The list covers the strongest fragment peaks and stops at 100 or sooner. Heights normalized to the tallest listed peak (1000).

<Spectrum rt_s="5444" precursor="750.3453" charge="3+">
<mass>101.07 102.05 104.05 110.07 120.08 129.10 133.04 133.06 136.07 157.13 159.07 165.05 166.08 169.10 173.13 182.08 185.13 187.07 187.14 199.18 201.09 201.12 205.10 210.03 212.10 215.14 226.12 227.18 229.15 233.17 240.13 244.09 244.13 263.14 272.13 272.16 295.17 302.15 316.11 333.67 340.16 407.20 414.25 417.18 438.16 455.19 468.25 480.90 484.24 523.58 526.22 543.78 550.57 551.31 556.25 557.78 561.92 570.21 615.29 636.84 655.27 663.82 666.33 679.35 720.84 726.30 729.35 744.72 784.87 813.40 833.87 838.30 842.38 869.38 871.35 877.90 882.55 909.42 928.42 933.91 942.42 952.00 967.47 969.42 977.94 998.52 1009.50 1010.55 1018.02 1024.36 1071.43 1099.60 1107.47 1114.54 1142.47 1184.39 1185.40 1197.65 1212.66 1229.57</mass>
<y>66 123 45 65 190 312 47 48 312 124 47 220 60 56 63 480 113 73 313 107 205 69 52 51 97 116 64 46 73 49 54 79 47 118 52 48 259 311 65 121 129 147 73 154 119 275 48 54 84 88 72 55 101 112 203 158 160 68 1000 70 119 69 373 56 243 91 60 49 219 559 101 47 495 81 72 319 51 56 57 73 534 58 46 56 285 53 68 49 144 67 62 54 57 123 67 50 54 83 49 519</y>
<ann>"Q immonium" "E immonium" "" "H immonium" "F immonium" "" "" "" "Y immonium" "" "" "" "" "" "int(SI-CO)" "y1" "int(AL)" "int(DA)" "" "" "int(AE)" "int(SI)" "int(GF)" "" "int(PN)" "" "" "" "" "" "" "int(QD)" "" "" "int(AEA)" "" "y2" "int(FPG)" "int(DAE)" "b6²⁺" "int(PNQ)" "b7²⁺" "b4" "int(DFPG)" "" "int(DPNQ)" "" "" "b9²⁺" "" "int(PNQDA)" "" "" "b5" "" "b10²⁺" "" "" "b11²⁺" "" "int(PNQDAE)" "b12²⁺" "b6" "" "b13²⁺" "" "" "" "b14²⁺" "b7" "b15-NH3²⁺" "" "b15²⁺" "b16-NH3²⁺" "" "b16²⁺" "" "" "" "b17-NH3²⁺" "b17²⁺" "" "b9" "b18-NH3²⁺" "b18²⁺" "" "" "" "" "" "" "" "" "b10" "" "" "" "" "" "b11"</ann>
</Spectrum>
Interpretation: RGSIHDFPGFDPNQDAEALY
Reliability: 0.99
Mods: none | Mass error: -2.0 ppm | Cleavages seen: 15 of 19 | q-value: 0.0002 | Measured neutral mass: 2248.014 Da

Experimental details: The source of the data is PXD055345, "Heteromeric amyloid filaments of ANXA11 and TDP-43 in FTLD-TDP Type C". Biological source: Homo sapiens. The peptides result from digestion with chymotrypsin. The measurements used Q Exactive Plus as the mass spectrometer and HCD for fragmentation.